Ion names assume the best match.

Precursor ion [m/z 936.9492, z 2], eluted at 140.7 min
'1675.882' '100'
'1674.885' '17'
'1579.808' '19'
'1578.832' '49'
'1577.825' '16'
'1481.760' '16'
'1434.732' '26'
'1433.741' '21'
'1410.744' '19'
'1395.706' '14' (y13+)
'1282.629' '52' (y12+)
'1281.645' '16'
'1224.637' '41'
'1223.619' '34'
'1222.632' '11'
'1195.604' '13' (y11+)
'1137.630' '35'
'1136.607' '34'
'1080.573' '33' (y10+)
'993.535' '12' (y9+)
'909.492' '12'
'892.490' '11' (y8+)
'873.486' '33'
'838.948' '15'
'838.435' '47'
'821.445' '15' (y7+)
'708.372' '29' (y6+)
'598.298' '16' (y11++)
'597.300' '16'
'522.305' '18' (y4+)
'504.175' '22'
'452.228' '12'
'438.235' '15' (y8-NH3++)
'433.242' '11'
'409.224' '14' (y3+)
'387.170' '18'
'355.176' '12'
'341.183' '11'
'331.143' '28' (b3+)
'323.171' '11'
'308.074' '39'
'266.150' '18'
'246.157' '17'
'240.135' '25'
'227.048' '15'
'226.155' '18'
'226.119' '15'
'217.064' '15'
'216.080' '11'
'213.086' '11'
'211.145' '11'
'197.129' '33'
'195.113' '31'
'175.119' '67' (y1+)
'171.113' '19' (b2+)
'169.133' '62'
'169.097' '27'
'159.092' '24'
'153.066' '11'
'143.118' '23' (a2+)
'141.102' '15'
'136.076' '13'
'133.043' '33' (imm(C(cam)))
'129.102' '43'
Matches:
* AVC[Carbamidomethyl]M[Oxidation]ISN[Deamidated]STAIGEIFSR (firm, 99%)
Modified residues: carbamidomethylation on C3, oxidation on M4 and deamidation on N7
Formula: C78H129N21O28S2
Calculated mass: 1871.8757 Da
Share of listed intensity explained: 27%
Cleavages seen: 13 of 16
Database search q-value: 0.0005

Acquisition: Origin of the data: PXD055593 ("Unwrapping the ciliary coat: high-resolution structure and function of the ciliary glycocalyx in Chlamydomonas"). Source organism: Chlamydomonas reinhardtii. Sample conditions: strain: M32; genotype: wild type; material: isolated cilia. Cleaved with trypsin. The peptide ions were fragmented by HCD; the mass spectrometer was Q Exactive HF.